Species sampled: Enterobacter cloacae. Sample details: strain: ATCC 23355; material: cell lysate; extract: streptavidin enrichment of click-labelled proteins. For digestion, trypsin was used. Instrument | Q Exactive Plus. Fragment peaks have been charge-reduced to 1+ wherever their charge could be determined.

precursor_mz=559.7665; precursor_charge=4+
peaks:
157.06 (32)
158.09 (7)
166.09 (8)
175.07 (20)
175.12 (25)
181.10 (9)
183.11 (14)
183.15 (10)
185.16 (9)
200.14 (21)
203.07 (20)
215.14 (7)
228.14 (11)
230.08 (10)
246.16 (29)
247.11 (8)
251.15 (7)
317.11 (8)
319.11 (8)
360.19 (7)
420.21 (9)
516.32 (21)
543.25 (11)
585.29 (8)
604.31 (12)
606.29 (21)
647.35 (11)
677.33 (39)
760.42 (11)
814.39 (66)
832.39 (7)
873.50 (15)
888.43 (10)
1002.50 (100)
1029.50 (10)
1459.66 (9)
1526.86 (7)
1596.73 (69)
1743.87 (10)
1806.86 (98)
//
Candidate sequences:
* SDNLPLHENGMTIHAWSGEK | probable, 90%
Calculated monoisotopic mass: 2235.0379 Da
Residues whose order the peaks leave open: S1-D2, P5-L6, E8-I13, S17-K20
Matched peaks: 175.07 [a2+]; 200.14 [NL-CO internal]; 203.07 [b2+]; 215.14 [TI internal]; 228.14 [NL internal]; 230.08 [DN internal]; 251.15 [LH internal]; 317.11 [b3+]; 420.21 [y4+]; 606.29 [y5+]; 677.33 [y6+]; 814.39 [y7+]; 888.43 [b8-H2O+]; 1459.66 [y13+]; 1596.73 [y14+]; 1806.86 [y16+]